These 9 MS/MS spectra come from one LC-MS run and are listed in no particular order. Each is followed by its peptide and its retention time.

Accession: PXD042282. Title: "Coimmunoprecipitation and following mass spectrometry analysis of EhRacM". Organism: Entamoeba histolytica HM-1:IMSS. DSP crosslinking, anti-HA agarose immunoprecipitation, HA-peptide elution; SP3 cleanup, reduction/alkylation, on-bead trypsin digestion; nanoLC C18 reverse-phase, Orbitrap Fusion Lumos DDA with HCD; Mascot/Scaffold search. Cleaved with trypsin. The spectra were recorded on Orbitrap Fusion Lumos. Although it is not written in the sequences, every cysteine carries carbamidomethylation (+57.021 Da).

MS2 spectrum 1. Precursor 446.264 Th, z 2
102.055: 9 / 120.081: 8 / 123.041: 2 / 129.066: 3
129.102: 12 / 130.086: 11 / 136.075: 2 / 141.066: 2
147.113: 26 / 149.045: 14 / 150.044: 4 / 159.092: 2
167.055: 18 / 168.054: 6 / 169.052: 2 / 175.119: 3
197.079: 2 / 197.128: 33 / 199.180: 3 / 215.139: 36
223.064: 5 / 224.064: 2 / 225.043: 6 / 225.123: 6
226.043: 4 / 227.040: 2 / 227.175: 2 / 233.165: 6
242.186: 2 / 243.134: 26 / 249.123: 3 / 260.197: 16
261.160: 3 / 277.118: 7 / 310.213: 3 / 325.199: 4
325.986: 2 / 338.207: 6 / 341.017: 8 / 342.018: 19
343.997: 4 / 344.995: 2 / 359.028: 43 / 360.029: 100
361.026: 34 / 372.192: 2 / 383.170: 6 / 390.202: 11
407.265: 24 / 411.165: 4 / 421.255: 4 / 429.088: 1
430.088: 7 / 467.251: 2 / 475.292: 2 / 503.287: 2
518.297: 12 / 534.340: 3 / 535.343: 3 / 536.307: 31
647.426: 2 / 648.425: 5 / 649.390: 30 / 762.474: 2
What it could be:
- ELLEFLK (confidence 0.99)
Fragment assignments:
102.055: 9 a1 / 120.081: 8 immonium F / 123.041: 2 ? / 129.066: 3 ?
129.102: 12 y1-H2O / 130.086: 11 y1-NH3 / 136.075: 2 ? / 141.066: 2 ?
147.113: 26 y1 / 149.045: 14 ? / 150.044: 4 ? / 159.092: 2 ?
167.055: 18 ? / 168.054: 6 ? / 169.052: 2 ? / 175.119: 3 ?
197.079: 2 ? / 197.128: 33 ? / 199.180: 3 ? / 215.139: 36 a2
223.064: 5 ? / 224.064: 2 ? / 225.043: 6 ? / 225.123: 6 b2-H2O
226.043: 4 ? / 227.040: 2 ? / 227.175: 2 ? / 233.165: 6 ?
242.186: 2 y2-H2O / 243.134: 26 b2 / 249.123: 3 ? / 260.197: 16 y2
261.160: 3 ? / 277.118: 7 ? / 310.213: 3 ? / 325.199: 4 y5++
325.986: 2 ? / 338.207: 6 b3-H2O / 341.017: 8 ? / 342.018: 19 ?
343.997: 4 ? / 344.995: 2 ? / 359.028: 43 ? / 360.029: 100 ?
361.026: 34 ? / 372.192: 2 int LEF-H2O / 383.170: 6 ? / 390.202: 11 int LEF
407.265: 24 y3 / 411.165: 4 ? / 421.255: 4 ? / 429.088: 1 ?
430.088: 7 ? / 467.251: 2 b4-H2O / 475.292: 2 ? / 503.287: 2 int LLEF
518.297: 12 y4-H2O / 534.340: 3 ? / 535.343: 3 ? / 536.307: 31 y4
647.426: 2 ? / 648.425: 5 ? / 649.390: 30 y5 / 762.474: 2 y6
Retention time: 71.0 min

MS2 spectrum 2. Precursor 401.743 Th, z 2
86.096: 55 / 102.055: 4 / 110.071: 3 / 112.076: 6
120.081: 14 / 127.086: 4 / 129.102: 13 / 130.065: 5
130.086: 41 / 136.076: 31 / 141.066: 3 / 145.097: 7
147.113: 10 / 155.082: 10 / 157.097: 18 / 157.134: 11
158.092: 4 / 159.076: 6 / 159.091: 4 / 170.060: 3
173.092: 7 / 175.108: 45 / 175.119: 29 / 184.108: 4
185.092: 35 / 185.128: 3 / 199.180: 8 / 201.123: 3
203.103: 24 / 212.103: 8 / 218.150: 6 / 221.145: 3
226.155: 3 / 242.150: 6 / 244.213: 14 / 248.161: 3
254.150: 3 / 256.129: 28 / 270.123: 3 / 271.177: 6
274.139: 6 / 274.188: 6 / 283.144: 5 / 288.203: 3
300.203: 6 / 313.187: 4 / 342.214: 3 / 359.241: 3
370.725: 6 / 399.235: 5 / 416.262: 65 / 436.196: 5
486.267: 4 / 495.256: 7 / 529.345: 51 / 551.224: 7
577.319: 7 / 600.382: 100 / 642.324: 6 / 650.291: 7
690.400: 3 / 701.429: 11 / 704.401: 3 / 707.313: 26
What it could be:
- TTAIGALR (confidence 0.99)
Fragment assignments:
86.096: 55 immonium L/I / 102.055: 4 ? / 110.071: 3 ? / 112.076: 6 ?
120.081: 14 ? / 127.086: 4 ? / 129.102: 13 ? / 130.065: 5 ?
130.086: 41 ? / 136.076: 31 ? / 141.066: 3 ? / 145.097: 7 int TA-CO
147.113: 10 ? / 155.082: 10 int TA-H2O / 157.097: 18 ? / 157.134: 11 int AI-CO
158.092: 4 y1-NH3 / 159.076: 6 ? / 159.091: 4 ? / 170.060: 3 ?
173.092: 7 int TA / 175.108: 45 a2 / 175.119: 29 y1 / 184.108: 4 ?
185.092: 35 b2-H2O / 185.128: 3 int AI / 199.180: 8 ? / 201.123: 3 ?
203.103: 24 b2 / 212.103: 8 ? / 218.150: 6 ? / 221.145: 3 ?
226.155: 3 ? / 242.150: 6 int AIG / 244.213: 14 ? / 248.161: 3 ?
254.150: 3 ? / 256.129: 28 b3-H2O / 270.123: 3 ? / 271.177: 6 y2-NH3
274.139: 6 b3 / 274.188: 6 ? / 283.144: 5 ? / 288.203: 3 y2
300.203: 6 ? / 313.187: 4 int AIGA / 342.214: 3 y3-NH3 / 359.241: 3 y3
370.725: 6 ? / 399.235: 5 y4-NH3 / 416.262: 65 y4 / 436.196: 5 ?
486.267: 4 ? / 495.256: 7 ? / 529.345: 51 y5 / 551.224: 7 ?
577.319: 7 ? / 600.382: 100 y6 / 642.324: 6 ? / 650.291: 7 ?
690.400: 3 ? / 701.429: 11 y7 / 704.401: 3 ? / 707.313: 26 ?
Retention time: 38.3 min

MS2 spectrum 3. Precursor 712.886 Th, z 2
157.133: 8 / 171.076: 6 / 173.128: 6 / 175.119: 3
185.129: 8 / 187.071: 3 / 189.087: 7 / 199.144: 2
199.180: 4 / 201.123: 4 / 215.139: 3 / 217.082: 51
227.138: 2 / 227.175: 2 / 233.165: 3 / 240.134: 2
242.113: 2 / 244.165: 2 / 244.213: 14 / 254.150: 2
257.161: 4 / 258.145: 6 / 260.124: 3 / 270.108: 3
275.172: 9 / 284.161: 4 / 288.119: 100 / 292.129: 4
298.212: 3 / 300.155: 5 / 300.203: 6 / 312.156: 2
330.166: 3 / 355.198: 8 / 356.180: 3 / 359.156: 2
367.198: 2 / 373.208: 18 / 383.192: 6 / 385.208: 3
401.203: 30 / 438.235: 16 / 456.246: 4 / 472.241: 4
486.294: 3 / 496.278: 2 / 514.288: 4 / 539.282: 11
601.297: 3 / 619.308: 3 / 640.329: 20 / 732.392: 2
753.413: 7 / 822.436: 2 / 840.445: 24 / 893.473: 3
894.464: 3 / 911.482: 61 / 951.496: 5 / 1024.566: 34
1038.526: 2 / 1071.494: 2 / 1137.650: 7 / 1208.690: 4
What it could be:
- TDALIASITTYQK (confidence 0.99)
Fragment assignments:
157.133: 8 int AL-CO / 171.076: 6 ? / 173.128: 6 int SI-CO / 175.119: 3 ?
185.129: 8 int AL / 187.071: 3 int DA / 189.087: 7 a2 / 199.144: 2 ?
199.180: 4 int LI-CO / 201.123: 4 int SI / 215.139: 3 int IT / 217.082: 51 b2
227.138: 2 ? / 227.175: 2 int LI / 233.165: 3 ? / 240.134: 2 ?
242.113: 2 ? / 244.165: 2 ? / 244.213: 14 ? / 254.150: 2 ?
257.161: 4 y2-H2O / 258.145: 6 y2-NH3 / 260.124: 3 a3 / 270.108: 3 b3-H2O
275.172: 9 y2 / 284.161: 4 ? / 288.119: 100 b3 / 292.129: 4 int YQ
298.212: 3 int ALI / 300.155: 5 int DAL / 300.203: 6 ? / 312.156: 2 ?
330.166: 3 ? / 355.198: 8 ? / 356.180: 3 ? / 359.156: 2 ?
367.198: 2 ? / 373.208: 18 a4 / 383.192: 6 b4-H2O / 385.208: 3 ?
401.203: 30 b4 / 438.235: 16 y3 / 456.246: 4 y8++ / 472.241: 4 ?
486.294: 3 a5 / 496.278: 2 b5-H2O / 514.288: 4 b5 / 539.282: 11 y4
601.297: 3 ? / 619.308: 3 ? / 640.329: 20 y5 / 732.392: 2 ?
753.413: 7 y6 / 822.436: 2 y7-H2O / 840.445: 24 y7 / 893.473: 3 y8-H2O
894.464: 3 y8-NH3 / 911.482: 61 y8 / 951.496: 5 ? / 1024.566: 34 y9
1038.526: 2 ? / 1071.494: 2 ? / 1137.650: 7 y10 / 1208.690: 4 y11
Retention time: 65.2 min

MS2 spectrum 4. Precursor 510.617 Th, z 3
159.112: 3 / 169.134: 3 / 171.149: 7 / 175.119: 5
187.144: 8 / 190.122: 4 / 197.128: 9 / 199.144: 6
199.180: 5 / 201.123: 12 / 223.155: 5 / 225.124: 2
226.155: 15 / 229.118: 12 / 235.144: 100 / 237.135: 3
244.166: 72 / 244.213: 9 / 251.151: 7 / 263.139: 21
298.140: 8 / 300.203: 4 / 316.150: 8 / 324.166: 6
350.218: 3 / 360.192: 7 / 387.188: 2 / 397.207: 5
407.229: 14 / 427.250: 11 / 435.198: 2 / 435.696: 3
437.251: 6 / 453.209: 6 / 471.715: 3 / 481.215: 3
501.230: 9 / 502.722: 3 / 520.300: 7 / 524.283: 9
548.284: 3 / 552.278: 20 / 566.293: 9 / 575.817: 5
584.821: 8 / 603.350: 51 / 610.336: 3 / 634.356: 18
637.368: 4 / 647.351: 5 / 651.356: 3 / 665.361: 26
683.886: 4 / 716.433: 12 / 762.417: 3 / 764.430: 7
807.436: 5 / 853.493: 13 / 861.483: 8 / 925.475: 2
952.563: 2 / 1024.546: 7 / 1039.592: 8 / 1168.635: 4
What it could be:
- YVVESVHIPVYPK (confidence 0.99)
Fragment assignments:
159.112: 3 ? / 169.134: 3 int PV-CO / 171.149: 7 int VV-CO / 175.119: 5 ?
187.144: 8 ? / 190.122: 4 ? / 197.128: 9 int PV / 199.144: 6 int VV
199.180: 5 ? / 201.123: 12 int VE-CO / 223.155: 5 int HI-CO / 225.124: 2 ?
226.155: 15 y2-H2O / 229.118: 12 int VE / 235.144: 100 a2 / 237.135: 3 int VH
244.166: 72 y2 / 244.213: 9 ? / 251.151: 7 int HI / 263.139: 21 b2
298.140: 8 int VES-H2O / 300.203: 4 ? / 316.150: 8 int VES / 324.166: 6 int SVH
350.218: 3 int VHI / 360.192: 7 int PVY / 387.188: 2 ? / 397.207: 5 ?
407.229: 14 y3 / 427.250: 11 y7++ / 435.198: 2 ? / 435.696: 3 ?
437.251: 6 int SVHI / 453.209: 6 int ESVH / 471.715: 3 ? / 481.215: 3 ?
501.230: 9 ? / 502.722: 3 ? / 520.300: 7 y9++ / 524.283: 9 ?
548.284: 3 ? / 552.278: 20 ? / 566.293: 9 ? / 575.817: 5 y10-H2O++
584.821: 8 y10++ / 603.350: 51 y5 / 610.336: 3 ? / 634.356: 18 y11++
637.368: 4 ? / 647.351: 5 ? / 651.356: 3 ? / 665.361: 26 ?
683.886: 4 y12++ / 716.433: 12 y6 / 762.417: 3 ? / 764.430: 7 ?
807.436: 5 ? / 853.493: 13 y7 / 861.483: 8 ? / 925.475: 2 ?
952.563: 2 y8 / 1024.546: 7 b9 / 1039.592: 8 y9 / 1168.635: 4 y10
Retention time: 60.7 min

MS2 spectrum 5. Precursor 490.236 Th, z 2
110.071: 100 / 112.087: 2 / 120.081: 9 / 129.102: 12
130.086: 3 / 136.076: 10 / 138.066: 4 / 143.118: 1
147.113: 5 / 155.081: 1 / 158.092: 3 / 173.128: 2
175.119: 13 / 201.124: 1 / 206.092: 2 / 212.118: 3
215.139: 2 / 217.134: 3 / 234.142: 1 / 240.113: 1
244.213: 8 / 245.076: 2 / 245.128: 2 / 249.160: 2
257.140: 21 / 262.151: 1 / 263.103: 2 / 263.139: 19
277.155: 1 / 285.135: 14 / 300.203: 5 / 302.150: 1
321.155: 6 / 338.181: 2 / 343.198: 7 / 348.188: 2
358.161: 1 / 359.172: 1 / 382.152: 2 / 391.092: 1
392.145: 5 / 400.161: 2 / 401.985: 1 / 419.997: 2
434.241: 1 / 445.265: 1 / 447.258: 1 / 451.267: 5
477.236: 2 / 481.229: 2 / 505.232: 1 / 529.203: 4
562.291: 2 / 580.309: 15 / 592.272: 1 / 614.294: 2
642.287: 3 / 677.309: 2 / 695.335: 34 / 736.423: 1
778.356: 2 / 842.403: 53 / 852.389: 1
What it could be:
- HFDEIYR (confidence 0.99)
Fragment assignments:
110.071: 100 immonium H / 112.087: 2 immonium R-NH3 / 120.081: 9 immonium F / 129.102: 12 ?
130.086: 3 ? / 136.076: 10 immonium Y / 138.066: 4 ? / 143.118: 1 ?
147.113: 5 ? / 155.081: 1 ? / 158.092: 3 y1-NH3 / 173.128: 2 ?
175.119: 13 y1 / 201.124: 1 ? / 206.092: 2 ? / 212.118: 3 ?
215.139: 2 ? / 217.134: 3 ? / 234.142: 1 ? / 240.113: 1 ?
244.213: 8 ? / 245.076: 2 int DE / 245.128: 2 ? / 249.160: 2 int IY-CO
257.140: 21 a2 / 262.151: 1 ? / 263.103: 2 int FD / 263.139: 19 ?
277.155: 1 int IY / 285.135: 14 b2 / 300.203: 5 ? / 302.150: 1 ?
321.155: 6 y2-NH3 / 338.181: 2 y2 / 343.198: 7 ? / 348.188: 2 ?
358.161: 1 int DEI / 359.172: 1 ? / 382.152: 2 b3-H2O / 391.092: 1 ?
392.145: 5 int FDE / 400.161: 2 b3 / 401.985: 1 ? / 419.997: 2 ?
434.241: 1 y3-NH3 / 445.265: 1 ? / 447.258: 1 ? / 451.267: 5 y3
477.236: 2 ? / 481.229: 2 precursor-H2O++ / 505.232: 1 int FDEI / 529.203: 4 b4
562.291: 2 ? / 580.309: 15 y4 / 592.272: 1 ? / 614.294: 2 a5
642.287: 3 b5 / 677.309: 2 ? / 695.335: 34 y5 / 736.423: 1 ?
778.356: 2 ? / 842.403: 53 y6 / 852.389: 1 ?
Retention time: 37.8 min

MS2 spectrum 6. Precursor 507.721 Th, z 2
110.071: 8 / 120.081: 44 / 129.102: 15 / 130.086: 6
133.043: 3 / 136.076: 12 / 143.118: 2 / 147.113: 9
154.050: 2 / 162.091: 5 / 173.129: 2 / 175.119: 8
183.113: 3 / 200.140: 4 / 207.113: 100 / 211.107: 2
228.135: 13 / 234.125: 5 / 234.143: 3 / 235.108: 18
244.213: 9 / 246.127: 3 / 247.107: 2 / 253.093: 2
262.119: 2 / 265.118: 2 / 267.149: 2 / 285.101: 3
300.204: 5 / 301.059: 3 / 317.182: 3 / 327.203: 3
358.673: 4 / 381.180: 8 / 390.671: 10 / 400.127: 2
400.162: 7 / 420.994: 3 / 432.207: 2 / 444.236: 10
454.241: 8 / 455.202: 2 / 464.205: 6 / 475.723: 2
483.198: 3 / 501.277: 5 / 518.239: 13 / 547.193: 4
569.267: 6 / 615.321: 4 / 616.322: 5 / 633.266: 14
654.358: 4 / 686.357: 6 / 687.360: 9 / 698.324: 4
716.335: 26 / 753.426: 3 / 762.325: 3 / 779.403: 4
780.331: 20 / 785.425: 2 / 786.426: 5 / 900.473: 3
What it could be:
- SFFDHM[Oxidation]SK (confidence 0.99)
Fragment assignments:
110.071: 8 immonium H / 120.081: 44 immonium F / 129.102: 15 y1-H2O / 130.086: 6 y1-NH3
133.043: 3 ? / 136.076: 12 ? / 143.118: 2 ? / 147.113: 9 y1
154.050: 2 ? / 162.091: 5 ? / 173.129: 2 ? / 175.119: 8 ?
183.113: 3 ? / 200.140: 4 ? / 207.113: 100 a2 / 211.107: 2 ?
228.135: 13 ? / 234.125: 5 ? / 234.143: 3 y2 / 235.108: 18 b2
244.213: 9 ? / 246.127: 3 ? / 247.107: 2 ? / 253.093: 2 int DH
262.119: 2 ? / 265.118: 2 ? / 267.149: 2 ? / 285.101: 3 int HM[Oxidation]
300.204: 5 ? / 301.059: 3 ? / 317.182: 3 y3-CH4SO / 327.203: 3 ?
358.673: 4 y6-CH4SO++ / 381.180: 8 y3 / 390.671: 10 y6++ / 400.127: 2 int DHM[Oxidation]
400.162: 7 int FDH / 420.994: 3 ? / 432.207: 2 y7-CH4SO++ / 444.236: 10 ?
454.241: 8 y4-CH4SO / 455.202: 2 y7-H2O++ / 464.205: 6 y7++ / 475.723: 2 precursor-CH4SO++
483.198: 3 ? / 501.277: 5 ? / 518.239: 13 y4 / 547.193: 4 int FDHM[Oxidation]
569.267: 6 y5-CH4SO / 615.321: 4 ? / 616.322: 5 ? / 633.266: 14 y5
654.358: 4 ? / 686.357: 6 ? / 687.360: 9 ? / 698.324: 4 ?
716.335: 26 y6-CH4SO / 753.426: 3 ? / 762.325: 3 y6-H2O / 779.403: 4 ?
780.331: 20 y6 / 785.425: 2 ? / 786.426: 5 ? / 900.473: 3 ?
Probably mixed in: INVANPATGR, charge 2, m/z 506.78; its peaks: y1 175.119, b2 228.135, b3 327.203, y5 501.277, y6 615.321, y7 686.357, y8 785.425
Retention time: 35.7 min

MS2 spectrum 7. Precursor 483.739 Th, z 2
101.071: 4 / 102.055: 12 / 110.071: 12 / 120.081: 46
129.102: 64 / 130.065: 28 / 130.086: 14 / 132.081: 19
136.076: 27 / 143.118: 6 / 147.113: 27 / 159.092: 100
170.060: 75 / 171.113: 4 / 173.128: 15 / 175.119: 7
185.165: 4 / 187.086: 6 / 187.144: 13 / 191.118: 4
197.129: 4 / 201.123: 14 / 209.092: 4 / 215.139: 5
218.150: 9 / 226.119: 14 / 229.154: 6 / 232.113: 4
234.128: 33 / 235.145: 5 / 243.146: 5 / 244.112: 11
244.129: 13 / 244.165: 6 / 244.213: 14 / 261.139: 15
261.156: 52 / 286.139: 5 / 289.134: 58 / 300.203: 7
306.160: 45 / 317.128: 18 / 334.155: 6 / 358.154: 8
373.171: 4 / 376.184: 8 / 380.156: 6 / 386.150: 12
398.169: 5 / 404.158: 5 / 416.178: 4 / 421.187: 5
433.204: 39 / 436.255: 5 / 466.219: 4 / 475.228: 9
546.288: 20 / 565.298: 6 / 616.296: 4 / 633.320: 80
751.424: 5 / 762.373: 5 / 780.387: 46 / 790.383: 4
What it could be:
- WFSIGDNK (confidence 0.99)
Fragment assignments:
101.071: 4 ? / 102.055: 12 ? / 110.071: 12 ? / 120.081: 46 immonium F
129.102: 64 y1-H2O / 130.065: 28 ? / 130.086: 14 y1-NH3 / 132.081: 19 ?
136.076: 27 ? / 143.118: 6 int IG-CO / 147.113: 27 y1 / 159.092: 100 immonium W
170.060: 75 ? / 171.113: 4 int IG / 173.128: 15 int SI-CO / 175.119: 7 ?
185.165: 4 ? / 187.086: 6 ? / 187.144: 13 ? / 191.118: 4 ?
197.129: 4 ? / 201.123: 14 int SI / 209.092: 4 ? / 215.139: 5 ?
218.150: 9 ? / 226.119: 14 ? / 229.154: 6 ? / 232.113: 4 ?
234.128: 33 ? / 235.145: 5 ? / 243.146: 5 y2-H2O / 244.112: 11 ?
244.129: 13 y2-NH3 / 244.165: 6 ? / 244.213: 14 ? / 261.139: 15 ?
261.156: 52 y2 / 286.139: 5 int IGD / 289.134: 58 ? / 300.203: 7 ?
306.160: 45 a2 / 317.128: 18 ? / 334.155: 6 b2 / 358.154: 8 ?
373.171: 4 int SIGD / 376.184: 8 y3 / 380.156: 6 ? / 386.150: 12 ?
398.169: 5 ? / 404.158: 5 ? / 416.178: 4 y4-NH3 / 421.187: 5 b3
433.204: 39 y4 / 436.255: 5 ? / 466.219: 4 ? / 475.228: 9 precursor-NH3++
546.288: 20 y5 / 565.298: 6 ? / 616.296: 4 y6-NH3 / 633.320: 80 y6
751.424: 5 ? / 762.373: 5 y7-H2O / 780.387: 46 y7 / 790.383: 4 ?
Retention time: 59.0 min

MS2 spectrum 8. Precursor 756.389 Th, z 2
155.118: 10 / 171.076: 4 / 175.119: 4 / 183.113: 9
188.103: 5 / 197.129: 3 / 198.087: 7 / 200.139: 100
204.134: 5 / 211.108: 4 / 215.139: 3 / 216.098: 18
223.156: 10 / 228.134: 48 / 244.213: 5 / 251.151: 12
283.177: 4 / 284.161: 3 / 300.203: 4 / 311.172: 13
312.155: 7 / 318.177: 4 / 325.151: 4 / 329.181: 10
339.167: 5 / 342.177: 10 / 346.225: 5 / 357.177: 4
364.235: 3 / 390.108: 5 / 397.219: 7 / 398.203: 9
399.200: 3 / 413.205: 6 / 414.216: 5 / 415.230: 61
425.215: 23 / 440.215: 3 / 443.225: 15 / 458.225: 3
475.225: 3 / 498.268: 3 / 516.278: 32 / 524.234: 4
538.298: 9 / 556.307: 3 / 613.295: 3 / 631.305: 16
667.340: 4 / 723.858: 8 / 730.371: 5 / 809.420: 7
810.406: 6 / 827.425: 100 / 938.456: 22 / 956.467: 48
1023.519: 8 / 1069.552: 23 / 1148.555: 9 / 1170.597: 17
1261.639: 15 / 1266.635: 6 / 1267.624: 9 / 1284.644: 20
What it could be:
- NINTIEPVDTPNGK (confidence 0.99)
Fragment assignments:
155.118: 10 ? / 171.076: 4 ? / 175.119: 4 ? / 183.113: 9 ?
188.103: 5 int NT-CO / 197.129: 3 int PV / 198.087: 7 int NT-H2O / 200.139: 100 a2
204.134: 5 y2 / 211.108: 4 b2-NH3 / 215.139: 3 int TI / 216.098: 18 int NT
223.156: 10 ? / 228.134: 48 b2 / 244.213: 5 ? / 251.151: 12 ?
283.177: 4 ? / 284.161: 3 ? / 300.203: 4 ? / 311.172: 13 int INT-H2O
312.155: 7 int PVD / 318.177: 4 y3 / 325.151: 4 b3-NH3 / 329.181: 10 int INT
339.167: 5 ? / 342.177: 10 b3 / 346.225: 5 ? / 357.177: 4 y7-NH3++
364.235: 3 ? / 390.108: 5 ? / 397.219: 7 y4-H2O / 398.203: 9 y4-NH3
399.200: 3 ? / 413.205: 6 int PVDT / 414.216: 5 y8++ / 415.230: 61 y4
425.215: 23 b4-H2O / 440.215: 3 ? / 443.225: 15 b4 / 458.225: 3 int NTIE
475.225: 3 ? / 498.268: 3 y5-H2O / 516.278: 32 y5 / 524.234: 4 ?
538.298: 9 b5-H2O / 556.307: 3 b5 / 613.295: 3 y6-H2O / 631.305: 16 y6
667.340: 4 b6-H2O / 723.858: 8 ? / 730.371: 5 y7 / 809.420: 7 y8-H2O
810.406: 6 y8-NH3 / 827.425: 100 y8 / 938.456: 22 y9-H2O / 956.467: 48 y9
1023.519: 8 ? / 1069.552: 23 y10 / 1148.555: 9 ? / 1170.597: 17 y11
1261.639: 15 ? / 1266.635: 6 y12-H2O / 1267.624: 9 y12-NH3 / 1284.644: 20 y12
Retention time: 45.8 min

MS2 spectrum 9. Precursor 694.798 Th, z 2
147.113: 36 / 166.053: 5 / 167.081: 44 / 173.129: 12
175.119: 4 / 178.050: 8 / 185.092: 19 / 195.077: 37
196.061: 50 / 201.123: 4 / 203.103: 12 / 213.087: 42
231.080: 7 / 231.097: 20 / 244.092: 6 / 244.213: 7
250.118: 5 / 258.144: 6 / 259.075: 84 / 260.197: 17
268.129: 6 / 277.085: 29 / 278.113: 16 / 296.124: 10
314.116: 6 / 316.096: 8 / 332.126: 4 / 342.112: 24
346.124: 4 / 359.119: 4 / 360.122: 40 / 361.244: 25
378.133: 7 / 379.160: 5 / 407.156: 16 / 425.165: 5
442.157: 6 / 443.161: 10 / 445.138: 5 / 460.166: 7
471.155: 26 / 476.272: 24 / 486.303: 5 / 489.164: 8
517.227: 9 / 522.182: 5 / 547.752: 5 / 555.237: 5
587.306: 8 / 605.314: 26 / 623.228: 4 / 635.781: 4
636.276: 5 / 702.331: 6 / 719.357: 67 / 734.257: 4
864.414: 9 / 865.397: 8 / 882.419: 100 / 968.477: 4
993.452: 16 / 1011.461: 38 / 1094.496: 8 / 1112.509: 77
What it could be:
- EM[Oxidation]TEYNEDTLK (confidence 0.99)
Fragment assignments:
147.113: 36 y1 / 166.053: 5 ? / 167.081: 44 ? / 173.129: 12 ?
175.119: 4 ? / 178.050: 8 ? / 185.092: 19 ? / 195.077: 37 ?
196.061: 50 ? / 201.123: 4 ? / 203.103: 12 int TE-CO / 213.087: 42 b2-CH4SO
231.080: 7 ? / 231.097: 20 int TE / 244.092: 6 int NE / 244.213: 7 ?
250.118: 5 int YN-CO / 258.144: 6 ? / 259.075: 84 b2-H2O / 260.197: 17 y2
268.129: 6 ? / 277.085: 29 b2 / 278.113: 16 int YN / 296.124: 10 ?
314.116: 6 ? / 316.096: 8 ? / 332.126: 4 ? / 342.112: 24 ?
346.124: 4 int EDT / 359.119: 4 int NED / 360.122: 40 b3-H2O / 361.244: 25 y3
378.133: 7 b3 / 379.160: 5 ? / 407.156: 16 int EYN / 425.165: 5 ?
442.157: 6 ? / 443.161: 10 ? / 445.138: 5 ? / 460.166: 7 int NEDT
471.155: 26 ? / 476.272: 24 y4 / 486.303: 5 ? / 489.164: 8 b4-H2O
517.227: 9 ? / 522.182: 5 int YNED / 547.752: 5 y9-H2O++ / 555.237: 5 ?
587.306: 8 y5-H2O / 605.314: 26 y5 / 623.228: 4 ? / 635.781: 4 ?
636.276: 5 ? / 702.331: 6 y6-NH3 / 719.357: 67 y6 / 734.257: 4 ?
864.414: 9 y7-H2O / 865.397: 8 y7-NH3 / 882.419: 100 y7 / 968.477: 4 ?
993.452: 16 y8-H2O / 1011.461: 38 y8 / 1094.496: 8 y9-H2O / 1112.509: 77 y9
Retention time: 36.3 min